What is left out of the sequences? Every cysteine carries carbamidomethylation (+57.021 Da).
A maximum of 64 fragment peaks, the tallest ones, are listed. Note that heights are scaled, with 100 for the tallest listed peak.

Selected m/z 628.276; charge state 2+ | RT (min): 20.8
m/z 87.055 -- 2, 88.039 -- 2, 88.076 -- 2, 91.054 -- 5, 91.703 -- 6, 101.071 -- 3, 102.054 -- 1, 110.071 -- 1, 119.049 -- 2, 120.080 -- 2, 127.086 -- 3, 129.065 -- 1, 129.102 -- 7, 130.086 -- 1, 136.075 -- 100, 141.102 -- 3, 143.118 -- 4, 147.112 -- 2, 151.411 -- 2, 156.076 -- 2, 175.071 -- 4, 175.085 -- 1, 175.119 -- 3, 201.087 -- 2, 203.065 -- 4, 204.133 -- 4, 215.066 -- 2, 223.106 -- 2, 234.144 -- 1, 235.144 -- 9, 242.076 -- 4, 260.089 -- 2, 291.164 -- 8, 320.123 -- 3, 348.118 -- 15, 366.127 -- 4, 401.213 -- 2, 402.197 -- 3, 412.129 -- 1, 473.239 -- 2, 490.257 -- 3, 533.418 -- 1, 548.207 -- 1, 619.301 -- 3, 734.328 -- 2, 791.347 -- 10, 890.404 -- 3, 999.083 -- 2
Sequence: no reliable match
Measured neutral mass: 1254.537 Da

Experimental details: Sample conditions: genotype: wild type. Protease for the digest: trypsin. Fragmentation: HCD.